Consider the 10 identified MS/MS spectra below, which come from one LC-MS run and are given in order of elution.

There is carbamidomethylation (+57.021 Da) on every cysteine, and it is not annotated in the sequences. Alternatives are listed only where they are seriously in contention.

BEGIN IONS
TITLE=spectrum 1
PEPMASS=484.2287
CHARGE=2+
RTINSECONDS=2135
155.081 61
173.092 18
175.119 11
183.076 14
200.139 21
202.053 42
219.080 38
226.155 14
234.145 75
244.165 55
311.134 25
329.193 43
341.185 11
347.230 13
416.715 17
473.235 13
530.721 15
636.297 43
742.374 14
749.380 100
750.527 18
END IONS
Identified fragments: 244.165 y2 | 473.235 y4 | 636.297 y5 | 749.380 y6 | 219.080 b2 | 226.155 y2-H2O | 341.185 y3-NH3 | 155.081 b2-CH4SO
Sequence: AM(ox)LYDNPK [90%]
Modified residues: oxidation on M2; Chemical formula: C42H66N10O14S; Intensity explained: 51%; Cleavages seen: 4 of 7; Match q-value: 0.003

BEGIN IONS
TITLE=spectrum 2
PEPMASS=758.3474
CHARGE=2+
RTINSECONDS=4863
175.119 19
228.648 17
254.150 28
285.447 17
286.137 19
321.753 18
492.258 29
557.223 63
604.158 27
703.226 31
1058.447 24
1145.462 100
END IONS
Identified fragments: 175.119 y1 | 492.258 y4 | 1058.447 y9 | 1145.462 y10 | 254.150 b3-H2O
Sequence: IGTVSCGYADGYPR [90%]
Modified residues: only the fixed ones; Chemical formula: C65H98N18O22S; Intensity explained: 51%; Cleavages seen: 4 of 13; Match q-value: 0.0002

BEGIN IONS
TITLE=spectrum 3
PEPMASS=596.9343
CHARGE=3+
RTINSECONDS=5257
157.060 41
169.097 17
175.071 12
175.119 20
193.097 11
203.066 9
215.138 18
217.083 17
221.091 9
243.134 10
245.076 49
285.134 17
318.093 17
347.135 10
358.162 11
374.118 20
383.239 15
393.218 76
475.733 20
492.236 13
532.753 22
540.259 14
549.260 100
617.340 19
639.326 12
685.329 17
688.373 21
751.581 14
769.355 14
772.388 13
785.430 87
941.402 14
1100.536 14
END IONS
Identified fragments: 383.239 y3 | 617.340 y5 | 688.373 y6 | 785.430 y7 | 393.218 y7++ | 1100.536 y10 | 203.066 b2 | 318.093 b3 | 175.071 a2 | 358.162 int LED | 374.118 int DEE | 540.259 int PAYAH | 639.326 int PAYAHV
Sequence: SDDEELEDAPAYAHVK [90%]
Modified residues: none; Chemical formula: C76H113N19O31; Intensity explained: 42%; Cleavages seen: 7 of 15; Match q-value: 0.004

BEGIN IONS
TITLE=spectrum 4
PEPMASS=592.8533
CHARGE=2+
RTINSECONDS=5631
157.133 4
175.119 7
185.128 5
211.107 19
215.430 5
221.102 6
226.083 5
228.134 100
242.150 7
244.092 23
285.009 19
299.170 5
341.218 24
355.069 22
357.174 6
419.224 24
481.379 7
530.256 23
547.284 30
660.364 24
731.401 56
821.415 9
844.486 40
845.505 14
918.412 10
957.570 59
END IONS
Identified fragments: 419.224 y4 | 547.284 y5 | 660.364 y6 | 731.401 y7 | 844.486 y8 | 957.570 y9 | 228.134 b2 | 341.218 b3 | 530.256 y5-NH3 | 211.107 b2-NH3 | 157.133 int LA-CO | 185.128 int LA | 242.150 int QL | 299.170 int IQG
Sequence: VQLLAIQGQSK [99%]
Modified residues: none; Chemical formula: C52H93N15O16; Intensity explained: 76%; Cleavages seen: 6 of 10; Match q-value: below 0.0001

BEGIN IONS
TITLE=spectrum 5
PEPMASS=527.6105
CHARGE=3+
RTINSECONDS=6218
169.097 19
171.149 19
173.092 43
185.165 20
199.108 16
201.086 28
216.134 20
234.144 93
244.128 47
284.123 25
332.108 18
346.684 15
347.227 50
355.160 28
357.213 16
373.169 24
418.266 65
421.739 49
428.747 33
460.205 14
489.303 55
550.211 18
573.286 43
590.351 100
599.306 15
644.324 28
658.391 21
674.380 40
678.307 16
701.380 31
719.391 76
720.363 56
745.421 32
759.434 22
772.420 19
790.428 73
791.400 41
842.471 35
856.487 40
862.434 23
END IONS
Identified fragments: 234.144 y2 | 347.227 y3 | 418.266 y4 | 489.303 y5 | 590.351 y6 | 719.391 y7 | 790.428 y8 | 357.213 b3 | 573.286 b5 | 720.363 b6 | 791.400 b7 | 862.434 b8 | 216.134 y2-H2O | 701.380 y7-H2O | 772.420 y8-H2O | 173.092 int TA | 201.086 int AE | 244.128 int KD | 332.108 int DTD | 373.169 int AAET | 460.205 int KDTD
Sequence: IKDTDFAAETAALSK [99%]
Modified residues: none; Chemical formula: C69H113N17O25; Intensity explained: 66%; Cleavages seen: 10 of 14; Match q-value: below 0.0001

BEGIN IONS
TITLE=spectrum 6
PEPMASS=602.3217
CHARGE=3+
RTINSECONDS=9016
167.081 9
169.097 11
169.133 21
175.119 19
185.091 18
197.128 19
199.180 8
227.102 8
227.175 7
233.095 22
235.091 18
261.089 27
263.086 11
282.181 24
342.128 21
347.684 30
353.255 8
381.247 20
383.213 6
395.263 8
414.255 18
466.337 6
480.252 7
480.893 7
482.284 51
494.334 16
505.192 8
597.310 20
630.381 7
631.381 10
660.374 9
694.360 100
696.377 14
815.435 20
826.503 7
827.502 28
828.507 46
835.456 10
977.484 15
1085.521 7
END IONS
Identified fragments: 175.119 y1 | 383.213 y3 | 482.284 y4 | 597.310 y5 | 694.360 y6 | 347.684 y6++ | 197.128 b2 | 381.247 b4 | 494.334 b5 | 835.456 b8 | 169.133 a2 | 353.255 a4 | 466.337 a5 | 169.097 int PA | 199.180 int LI-CO | 227.102 int PE | 227.175 int LI | 282.181 int PAL | 342.128 int PED | 395.263 int PALI | 505.192 int PEDY
Sequence: VPALIPEDYLPDVHAR [99%]
Modified residues: none; Chemical formula: C83H129N21O24; Intensity explained: 58%; Cleavages seen: 9 of 15; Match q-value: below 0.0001

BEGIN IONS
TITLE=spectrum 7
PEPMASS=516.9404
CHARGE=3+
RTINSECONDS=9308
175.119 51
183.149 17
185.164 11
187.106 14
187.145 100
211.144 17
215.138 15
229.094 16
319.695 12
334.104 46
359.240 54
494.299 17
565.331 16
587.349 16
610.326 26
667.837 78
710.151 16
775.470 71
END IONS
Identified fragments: 175.119 y1 | 359.240 y3 | 587.349 y5 | 610.326 y10++ | 667.837 y11++ | 215.138 b2 | 187.145 a2
Sequence: TLDVFRDDLDALR [90%]
Modified residues: none; Chemical formula: C67H109N19O23; Intensity explained: 57%; Cleavages seen: 5 of 12; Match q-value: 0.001

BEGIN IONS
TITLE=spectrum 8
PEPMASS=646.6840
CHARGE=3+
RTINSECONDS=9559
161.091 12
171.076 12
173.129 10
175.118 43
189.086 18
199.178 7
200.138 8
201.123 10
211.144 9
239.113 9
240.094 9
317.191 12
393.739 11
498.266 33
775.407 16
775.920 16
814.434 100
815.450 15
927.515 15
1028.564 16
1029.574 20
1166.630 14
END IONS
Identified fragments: 175.118 y1 | 317.191 y3 | 814.434 y8 | 927.515 y9 | 1028.564 y10 | 775.407 y15++ | 189.086 b2 | 171.076 b2-H2O | 161.091 a2 | 173.129 int SL-CO | 201.123 int SL | 211.144 int LP | 239.113 int HT | 1029.574 y10 iso1
Sequence: TSSLGDVIHTLPALTDAAR [90%]
Modified residues: none; Chemical formula: C83H140N24O29; Intensity explained: 73%; Cleavages seen: 7 of 18; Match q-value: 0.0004

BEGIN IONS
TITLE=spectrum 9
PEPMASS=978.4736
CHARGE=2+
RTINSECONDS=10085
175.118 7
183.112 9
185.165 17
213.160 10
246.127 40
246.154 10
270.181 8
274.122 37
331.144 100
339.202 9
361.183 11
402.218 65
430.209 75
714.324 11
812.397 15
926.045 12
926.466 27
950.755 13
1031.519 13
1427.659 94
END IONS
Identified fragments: 812.397 y6 | 1427.659 y11 | 714.324 y11++ | 274.122 b2 | 331.144 b3 | 430.209 b4 | 246.127 a2 | 402.218 a4 | 270.181 int LGV
Sequence: CLGVVPQEFNFNQFEK [90%]
Modified residues: only the fixed ones; Chemical formula: C89H130N22O26S; Intensity explained: 76%; Cleavages seen: 5 of 15; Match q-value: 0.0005

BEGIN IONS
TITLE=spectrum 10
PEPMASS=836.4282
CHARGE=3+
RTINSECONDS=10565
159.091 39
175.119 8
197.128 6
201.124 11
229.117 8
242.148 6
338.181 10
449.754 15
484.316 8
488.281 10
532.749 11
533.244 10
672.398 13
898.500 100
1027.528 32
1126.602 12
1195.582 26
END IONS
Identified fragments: 175.119 y1 | 488.281 y4 | 672.398 y6 | 898.500 y8 | 449.754 y8++ | 1027.528 y9 | 1126.602 y10 | 242.148 b2 | 1195.582 b10 | 532.749 b9-H2O++ | 533.244 b9-NH3++ | 201.124 int VE-CO | 229.117 int VE | 159.091 W immonium
Sequence: QLFNQHANELWVEPEALELAR [90%]
Modified residues: none; Chemical formula: C113H171N31O34; Intensity explained: 93%; Cleavages seen: 8 of 20; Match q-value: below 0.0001

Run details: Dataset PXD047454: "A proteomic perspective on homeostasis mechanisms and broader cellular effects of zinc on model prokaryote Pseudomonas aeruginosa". The sample was sourced from Pseudomonas aeruginosa PAO1. Recorded for this sample: material: cells; medium: M9 minimal medium; time: 16 h (mid-log phase). The proteins were cleaved with trypsin. MS instrument: Q Exactive.